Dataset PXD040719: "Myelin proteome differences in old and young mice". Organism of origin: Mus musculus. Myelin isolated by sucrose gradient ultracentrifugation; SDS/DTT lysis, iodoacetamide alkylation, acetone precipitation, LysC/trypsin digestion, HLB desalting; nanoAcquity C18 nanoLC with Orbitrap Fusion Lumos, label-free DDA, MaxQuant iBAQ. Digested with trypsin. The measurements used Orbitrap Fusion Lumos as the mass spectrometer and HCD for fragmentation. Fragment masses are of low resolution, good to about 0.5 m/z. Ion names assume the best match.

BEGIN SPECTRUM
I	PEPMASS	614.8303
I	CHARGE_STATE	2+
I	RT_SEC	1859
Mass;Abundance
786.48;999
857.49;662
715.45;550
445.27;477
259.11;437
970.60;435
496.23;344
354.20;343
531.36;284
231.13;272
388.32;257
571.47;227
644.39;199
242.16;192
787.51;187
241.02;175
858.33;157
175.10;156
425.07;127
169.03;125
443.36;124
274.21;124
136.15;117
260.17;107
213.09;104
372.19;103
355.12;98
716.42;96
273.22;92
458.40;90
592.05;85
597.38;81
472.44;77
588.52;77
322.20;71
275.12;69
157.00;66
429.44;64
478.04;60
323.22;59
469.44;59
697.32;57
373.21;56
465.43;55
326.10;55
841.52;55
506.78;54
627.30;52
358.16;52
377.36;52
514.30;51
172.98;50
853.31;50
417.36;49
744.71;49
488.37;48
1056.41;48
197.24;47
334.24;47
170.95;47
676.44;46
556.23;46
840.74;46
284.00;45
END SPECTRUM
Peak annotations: {"175.10": "y1", "274.21": "y2", "531.36": "y4", "644.39": "y5", "715.45": "y6", "358.16": "y6^2", "786.48": "y7", "857.49": "y8", "429.44": "y8^2", "970.60": "y9", "259.11": "b2", "372.19": "b3", "443.36": "b4", "627.30": "y5-NH3", "241.02": "b2-H2O", "354.20": "b3-H2O", "496.23": "b5-H2O", "231.13": "a2", "355.12": "b3-H2O+i", "716.42": "y6+i", "787.51": "y7+i", "858.33": "y8+i"}
Potential peptides:
- EELAAALQEVR (confidence 0.99)
PTMs: none
Molecular formula: C52H89N15O19
Calculated monoisotopic mass: 1227.6459 Da
Mass error: +0.1 ppm
Protein's organism: Mus musculus
Observed mass: 1227.646 Da
Order not fixed by the main ion series: Q8-E9